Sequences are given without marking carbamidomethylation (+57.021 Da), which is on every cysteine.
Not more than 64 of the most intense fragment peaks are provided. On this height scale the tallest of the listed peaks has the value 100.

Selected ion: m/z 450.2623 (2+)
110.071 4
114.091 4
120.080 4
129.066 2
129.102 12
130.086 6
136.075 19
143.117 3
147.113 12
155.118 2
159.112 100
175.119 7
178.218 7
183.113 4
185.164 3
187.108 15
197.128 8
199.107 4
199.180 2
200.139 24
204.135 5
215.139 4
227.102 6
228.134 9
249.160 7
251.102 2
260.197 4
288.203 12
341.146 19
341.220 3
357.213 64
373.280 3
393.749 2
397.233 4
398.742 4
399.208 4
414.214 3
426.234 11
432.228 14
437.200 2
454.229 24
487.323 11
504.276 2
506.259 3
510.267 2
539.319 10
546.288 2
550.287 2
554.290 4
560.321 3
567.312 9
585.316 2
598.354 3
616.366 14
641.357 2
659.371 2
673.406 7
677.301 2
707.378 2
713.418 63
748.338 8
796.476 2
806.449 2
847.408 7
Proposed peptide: SVPENLLK
Est. probability: 99%
Also possible: none
Mods: none | Molecular formula: C40H70N10O13 | Monoisotopic mass: 898.5124 Da | Precursor error: -2.6 ppm | Matched intensity: 67% | Backbone bonds with an ion: 6 of 7 | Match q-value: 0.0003
Peaks accounted for:
ion	m/z
y1-H2O	129.102
y1-NH3	130.086
y1	147.113
a2	159.112
b2	187.108
internal VP	197.128
internal PE-CO	199.107
internal NL-CO	200.139
internal PE	227.102
internal NL	228.134
y2	260.197
internal PEN	341.146
internal NLL	341.220
y6²⁺	357.213
y3	373.280
internal PENL	454.229
y4	487.323
internal PENLL	567.312
y5-H2O	598.354
y5	616.366
y6	713.418

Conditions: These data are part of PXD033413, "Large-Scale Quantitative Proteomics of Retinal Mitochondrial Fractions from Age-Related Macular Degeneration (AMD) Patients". The sample derives from Homo sapiens. Sample details: material: retinal pigment epithelium, organelle-enriched fraction; clinical group: no AMD (Minnesota Grading System stage 1). enzyme=trypsin. These spectra were measured on Orbitrap Fusion Lumos.